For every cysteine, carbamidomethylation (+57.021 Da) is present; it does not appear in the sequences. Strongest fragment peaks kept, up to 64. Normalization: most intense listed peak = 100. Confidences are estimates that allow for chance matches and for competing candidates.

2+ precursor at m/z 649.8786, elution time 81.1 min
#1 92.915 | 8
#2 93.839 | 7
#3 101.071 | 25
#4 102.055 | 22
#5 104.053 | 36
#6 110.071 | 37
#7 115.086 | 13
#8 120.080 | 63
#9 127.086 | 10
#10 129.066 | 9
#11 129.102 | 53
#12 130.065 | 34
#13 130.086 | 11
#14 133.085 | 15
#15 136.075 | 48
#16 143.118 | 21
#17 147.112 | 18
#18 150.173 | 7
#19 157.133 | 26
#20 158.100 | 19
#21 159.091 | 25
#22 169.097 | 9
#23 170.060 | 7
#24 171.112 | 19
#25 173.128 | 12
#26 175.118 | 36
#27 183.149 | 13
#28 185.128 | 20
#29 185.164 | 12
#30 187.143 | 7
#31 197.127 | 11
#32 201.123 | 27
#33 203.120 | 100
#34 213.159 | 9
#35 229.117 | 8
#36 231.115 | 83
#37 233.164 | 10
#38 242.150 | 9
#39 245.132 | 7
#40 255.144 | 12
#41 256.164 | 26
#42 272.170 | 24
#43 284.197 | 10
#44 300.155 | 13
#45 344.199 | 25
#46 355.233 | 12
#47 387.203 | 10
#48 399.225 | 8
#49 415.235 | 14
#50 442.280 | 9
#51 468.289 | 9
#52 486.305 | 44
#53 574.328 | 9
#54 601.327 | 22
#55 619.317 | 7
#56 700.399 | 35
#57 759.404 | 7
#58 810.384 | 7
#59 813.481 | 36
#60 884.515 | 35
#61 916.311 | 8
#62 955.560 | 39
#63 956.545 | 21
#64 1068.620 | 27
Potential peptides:
* MVLAAIVDITPR (very strong)
Formula: C58H103N15O16S | Precursor error: -0.1 ppm | Explained intensity: 51% | Cleavages seen: 9 of 11 | Protein match: histidine kinase (NITMOv2_0173, A0A0K2G6N9) | Taxon: Nitrospira moscoviensis | Observed mass: 1297.743 Da
Annotation:
a2 203.120
b2 231.115
y4 486.305
y9 955.560
y1 175.118
M immonium 104.053
y7 813.481
y6 700.399
y8 884.515
DI-28 internal 201.123
LAA internal 256.164
LA-28 internal 157.133
b3 344.199
y2 272.170
y5 601.327
LA internal 185.128
b4 415.235
VLAA internal 355.233
y2-17 255.144
VL-28 internal 185.164
VLA internal 284.197
VL internal 213.159
y4-18 468.289
AIVD internal 399.225
DI internal 229.117

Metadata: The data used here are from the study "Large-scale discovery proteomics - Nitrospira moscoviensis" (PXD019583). This sample is of Nitrospira moscoviensis origin. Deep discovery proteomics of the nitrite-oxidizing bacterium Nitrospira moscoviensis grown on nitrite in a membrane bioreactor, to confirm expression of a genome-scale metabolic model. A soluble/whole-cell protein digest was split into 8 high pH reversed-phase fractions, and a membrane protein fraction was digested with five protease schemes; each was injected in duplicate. Sample details: run type: fraction series; strain: M-1; genome: NZ_CP011801.1; material: cells; medium: NOB mineral salts medium with nitrite; setting: membrane bioreactor, steady state; extract: soluble protein fraction, high pH reversed-phase fractionated; fraction: high pH fraction 6. Digestion enzyme: trypsin. The peptides were measured on Q Exactive.